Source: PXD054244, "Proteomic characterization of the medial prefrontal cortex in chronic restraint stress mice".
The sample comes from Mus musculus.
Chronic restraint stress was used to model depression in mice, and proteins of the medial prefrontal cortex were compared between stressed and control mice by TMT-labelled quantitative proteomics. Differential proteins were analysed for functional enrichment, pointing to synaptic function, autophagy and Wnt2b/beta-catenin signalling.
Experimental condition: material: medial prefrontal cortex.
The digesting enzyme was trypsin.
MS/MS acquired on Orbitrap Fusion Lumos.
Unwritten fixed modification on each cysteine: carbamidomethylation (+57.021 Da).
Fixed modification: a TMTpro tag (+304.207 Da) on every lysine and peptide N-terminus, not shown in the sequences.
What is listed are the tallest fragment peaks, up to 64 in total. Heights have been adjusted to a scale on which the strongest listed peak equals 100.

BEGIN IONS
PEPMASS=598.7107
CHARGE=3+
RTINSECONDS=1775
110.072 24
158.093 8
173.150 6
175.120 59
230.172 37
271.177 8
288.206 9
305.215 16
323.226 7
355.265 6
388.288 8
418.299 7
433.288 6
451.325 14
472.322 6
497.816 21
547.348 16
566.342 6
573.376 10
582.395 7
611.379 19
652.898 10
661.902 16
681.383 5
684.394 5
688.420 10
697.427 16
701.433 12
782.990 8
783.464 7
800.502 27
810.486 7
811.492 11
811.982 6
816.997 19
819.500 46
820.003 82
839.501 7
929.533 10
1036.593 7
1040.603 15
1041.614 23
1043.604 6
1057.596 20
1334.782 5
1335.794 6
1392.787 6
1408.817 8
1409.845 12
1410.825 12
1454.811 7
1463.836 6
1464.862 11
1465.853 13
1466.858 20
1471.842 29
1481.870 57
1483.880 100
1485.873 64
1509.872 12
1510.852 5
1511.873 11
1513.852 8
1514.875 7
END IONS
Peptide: KQEVQTAILR (99%)
Mods: only the fixed ones
Molecular formula: C67[13C]14H142N18[15N]4O22
Monoisotopic mass: 1793.1020 Da
Protein: Apoptosis-stimulating of p53 protein 1 (Ppp1r13b, Q62415)
Observed mass: 1793.110 Da
Stretches of unproven order: none
Assignments:
175.120 y1
800.502 y7
497.816 b3++
1057.596 y9
611.379 b5++
661.902 b6++
697.427 b7++
547.348 b4++
305.215 whole tag
701.433 y6
929.533 y8
652.898 b6-H2O++
688.420 b7-H2O++
573.376 y5
288.206 y2
271.177 y2-NH3
158.093 y1-NH3
783.464 y7-NH3
810.486 b9++
472.322 y4
433.288 b2++
684.394 y6-NH3